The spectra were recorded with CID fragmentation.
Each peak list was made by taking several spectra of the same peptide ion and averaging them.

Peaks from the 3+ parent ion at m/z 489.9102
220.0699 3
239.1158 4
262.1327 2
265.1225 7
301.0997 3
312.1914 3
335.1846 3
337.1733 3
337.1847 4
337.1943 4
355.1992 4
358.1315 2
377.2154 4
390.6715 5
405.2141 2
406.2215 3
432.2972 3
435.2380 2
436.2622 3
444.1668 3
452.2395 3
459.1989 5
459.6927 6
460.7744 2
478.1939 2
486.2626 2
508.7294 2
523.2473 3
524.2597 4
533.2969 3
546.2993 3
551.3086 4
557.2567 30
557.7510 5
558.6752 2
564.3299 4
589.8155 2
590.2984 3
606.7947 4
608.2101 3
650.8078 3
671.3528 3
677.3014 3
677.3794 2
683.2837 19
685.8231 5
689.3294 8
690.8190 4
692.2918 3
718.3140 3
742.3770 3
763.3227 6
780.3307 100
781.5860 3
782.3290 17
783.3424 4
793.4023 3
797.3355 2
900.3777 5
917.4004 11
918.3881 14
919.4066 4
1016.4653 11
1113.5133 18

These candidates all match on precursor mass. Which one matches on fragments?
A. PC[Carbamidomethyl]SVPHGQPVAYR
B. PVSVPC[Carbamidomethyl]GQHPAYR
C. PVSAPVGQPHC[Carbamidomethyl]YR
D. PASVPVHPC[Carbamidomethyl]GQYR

D (PASVPVHPC[Carbamidomethyl]GQYR).

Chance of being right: 0.99
Identified fragments: 262.1327 is y4++, 337.1847 is b4-H2O, 355.1992 is b4, 390.6715 is y6++, 452.2395 is b5, 459.1989 is y7++, 508.7294 is y8++, 523.2473 is y4, 533.2969 is b6-H2O, 551.3086 is b6, 557.2567 is y9++, 557.7510 is y9++ isotope, 606.7947 is y10++, 677.3014 is y12-NH3++, 683.2837 is y5, 685.8231 is y12++, 763.3227 is y6-NH3, 780.3307 is y6, 900.3777 is y7-NH3, 917.4004 is y7, 1016.4653 is y8, 1113.5133 is y9